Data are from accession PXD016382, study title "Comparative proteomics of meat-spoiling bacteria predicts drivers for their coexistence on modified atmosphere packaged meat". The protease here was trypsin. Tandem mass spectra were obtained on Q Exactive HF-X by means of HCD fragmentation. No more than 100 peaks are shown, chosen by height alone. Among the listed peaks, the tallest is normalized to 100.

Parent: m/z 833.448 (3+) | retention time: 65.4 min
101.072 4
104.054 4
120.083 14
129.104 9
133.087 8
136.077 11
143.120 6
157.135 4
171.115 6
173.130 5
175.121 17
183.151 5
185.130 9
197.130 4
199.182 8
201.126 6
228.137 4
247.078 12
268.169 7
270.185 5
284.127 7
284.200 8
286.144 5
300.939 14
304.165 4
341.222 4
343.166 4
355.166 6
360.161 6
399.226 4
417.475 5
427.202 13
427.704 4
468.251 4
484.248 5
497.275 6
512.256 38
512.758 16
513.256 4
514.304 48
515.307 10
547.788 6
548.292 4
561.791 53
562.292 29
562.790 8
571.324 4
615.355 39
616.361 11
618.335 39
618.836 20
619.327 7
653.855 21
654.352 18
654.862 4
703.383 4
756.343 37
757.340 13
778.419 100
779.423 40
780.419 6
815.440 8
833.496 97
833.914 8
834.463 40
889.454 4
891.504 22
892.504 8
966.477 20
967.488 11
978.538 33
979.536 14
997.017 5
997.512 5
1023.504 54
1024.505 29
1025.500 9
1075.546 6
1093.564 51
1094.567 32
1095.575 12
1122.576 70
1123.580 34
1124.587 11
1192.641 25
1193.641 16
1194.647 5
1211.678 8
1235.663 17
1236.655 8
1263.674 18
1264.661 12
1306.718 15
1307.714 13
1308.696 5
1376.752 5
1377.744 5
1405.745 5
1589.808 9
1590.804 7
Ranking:
1. (pyro)-QLRDEMPIGVLAVDSIYTPIER (99%)
Mods: cyclisation to pyroglutamate on the N-terminus
Calculated monoisotopic mass: 2497.2887 Da
Intensity explained: 76%
Backbone bonds with an ion: 15 of 21
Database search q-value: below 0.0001
Fragment matches: 778.419 y6 | 1122.576 b10 | 1023.504 b9 | 561.791 b10 2+ | 1093.564 y9 | 514.304 y4 | 779.423 y6 M+1 | 618.335 b11 2+ | 615.355 y5 | 512.256 b9 2+ | 756.343 b6 | 1123.580 b10 M+1 | 978.538 y8 | 1094.567 y9 M+1 | 1024.505 b9 M+1 | 562.292 b10 2+ M+1 | 1192.641 y10 | 891.504 y7 | 653.855 b12 2+ | 966.477 b8 | 618.836 b11 2+ M+1 | 1263.674 y11 | 654.352 b12 2+ M+1 | 175.121 y1 | 1235.663 b11 | 512.758 b9 2+ M+1 | 1193.641 y10 M+1 | 979.536 y8 M+1 | 427.202 b7 2+ | 1095.575 y9 M+2 | 1124.587 b10 M+2 | 967.488 b8 M+1 | 136.077 imm Y | 616.361 y5 M+1 | 515.307 y4 M+1 | 1025.500 b9 M+2 | 185.130 LA internal | 1589.808 b15-H2O | 562.790 b10 2+ M+2 | 892.504 y7 M+1 | 284.200 VLA internal | 268.169 PIG internal | 1590.804 b15-H2O M+1 | 497.275 y4-NH3 | 171.115 IG internal | 1075.546 y9-H2O | 143.120 IG-CO internal | 201.126 SI internal | 286.144 AVD internal | 1376.752 y12 | 270.185 IGV internal | 173.130 SI-CO internal | 1194.647 y10 M+2 | 1377.744 y12 M+1 | 101.072 imm Q | 513.256 b9 2+ M+2 | 703.383 b13 2+ | 399.226 LAVD internal | 157.135 LA-CO internal | 341.222 GVLA internal | 304.165 y2 | 197.130 a2 | 427.704 b7 2+ M+1 | 104.054 imm M